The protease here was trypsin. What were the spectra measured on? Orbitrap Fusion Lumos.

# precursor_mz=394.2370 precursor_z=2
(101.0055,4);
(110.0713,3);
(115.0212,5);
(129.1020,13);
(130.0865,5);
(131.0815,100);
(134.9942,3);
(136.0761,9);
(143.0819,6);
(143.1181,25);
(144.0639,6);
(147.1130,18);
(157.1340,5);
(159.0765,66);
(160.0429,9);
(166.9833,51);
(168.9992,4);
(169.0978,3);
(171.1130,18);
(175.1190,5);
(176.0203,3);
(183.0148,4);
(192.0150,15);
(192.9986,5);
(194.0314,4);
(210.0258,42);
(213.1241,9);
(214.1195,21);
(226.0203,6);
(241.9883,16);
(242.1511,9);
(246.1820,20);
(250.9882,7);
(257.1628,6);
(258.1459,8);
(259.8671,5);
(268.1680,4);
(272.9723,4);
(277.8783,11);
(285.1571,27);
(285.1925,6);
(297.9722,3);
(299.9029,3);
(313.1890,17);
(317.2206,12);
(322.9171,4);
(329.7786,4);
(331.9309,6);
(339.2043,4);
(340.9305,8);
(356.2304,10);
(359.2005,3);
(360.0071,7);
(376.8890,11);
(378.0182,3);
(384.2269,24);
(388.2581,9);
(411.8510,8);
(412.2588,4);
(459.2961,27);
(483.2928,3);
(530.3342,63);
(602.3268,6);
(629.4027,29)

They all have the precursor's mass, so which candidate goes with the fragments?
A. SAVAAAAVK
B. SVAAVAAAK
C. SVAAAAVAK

A fits best. b and y ions matched in the spectrum: 9 for A, 4 for B and 6 for C.

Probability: 0.99
Peak assignments: a2 131.0815 | b2 159.0765 | y6 530.3342 | y7 629.4027 | int. AAAA 285.1571 | y5 459.2961 | int. AV-CO 143.1181 | int. AAA 214.1195 | y2 246.1820 | int. AV 171.1130 | y1 147.1130 | int. AVAA 313.1890 | y1-H2O 129.1020 | y3 317.2206 | y4 388.2581 | int. AVA 242.1511 | b3 258.1459 | int. AA 143.0819 | y1-NH3 130.0865